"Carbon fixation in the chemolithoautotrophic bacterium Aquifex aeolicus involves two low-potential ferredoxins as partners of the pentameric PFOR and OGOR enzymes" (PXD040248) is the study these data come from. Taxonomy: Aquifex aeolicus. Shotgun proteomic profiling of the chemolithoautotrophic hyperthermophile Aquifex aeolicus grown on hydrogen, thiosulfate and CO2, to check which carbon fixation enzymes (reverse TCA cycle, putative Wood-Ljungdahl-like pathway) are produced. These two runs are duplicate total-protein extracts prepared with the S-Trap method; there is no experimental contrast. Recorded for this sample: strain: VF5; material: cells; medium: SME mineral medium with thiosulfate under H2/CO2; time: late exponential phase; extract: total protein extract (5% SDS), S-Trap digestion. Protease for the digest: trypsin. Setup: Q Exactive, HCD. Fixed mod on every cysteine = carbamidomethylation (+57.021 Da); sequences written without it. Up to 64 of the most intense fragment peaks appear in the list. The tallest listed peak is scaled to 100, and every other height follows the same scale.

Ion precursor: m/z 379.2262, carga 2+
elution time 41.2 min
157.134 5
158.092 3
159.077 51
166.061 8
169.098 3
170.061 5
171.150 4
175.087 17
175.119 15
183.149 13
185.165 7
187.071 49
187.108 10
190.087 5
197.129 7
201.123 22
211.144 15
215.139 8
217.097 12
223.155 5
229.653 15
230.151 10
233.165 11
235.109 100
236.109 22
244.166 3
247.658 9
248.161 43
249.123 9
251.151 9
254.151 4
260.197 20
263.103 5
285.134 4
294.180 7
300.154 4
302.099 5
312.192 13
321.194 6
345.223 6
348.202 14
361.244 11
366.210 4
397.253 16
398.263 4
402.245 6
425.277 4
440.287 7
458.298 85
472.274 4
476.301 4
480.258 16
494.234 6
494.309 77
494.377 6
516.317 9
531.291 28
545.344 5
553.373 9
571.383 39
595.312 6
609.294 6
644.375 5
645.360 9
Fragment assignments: [(248.161, "y2"), (361.244, "y3"), (458.298, "y4"), (229.653, "y4++"), (571.383, "y5"), (187.071, "b2"), (300.154, "b3"), (230.151, "y2-H2O"), (440.287, "y4-H2O"), (553.373, "y5-H2O"), (159.077, "a2"), (294.180, "internal PLT-H2O"), (312.192, "internal PLT"), (425.277, "internal LPLT")]
Peptide: GELPLTK
Match probability: 95%
PTMs: none | Error: -0.4 ppm | Share of listed intensity explained: 37% | Backbone bonds with an ion: 4 of 6 | Source protein: Glycolate oxidase iron-sulfur subunit (glpC, O67558) | Residues: 52-58 | Residues whose order the peaks leave open: G1-E2, T6-K7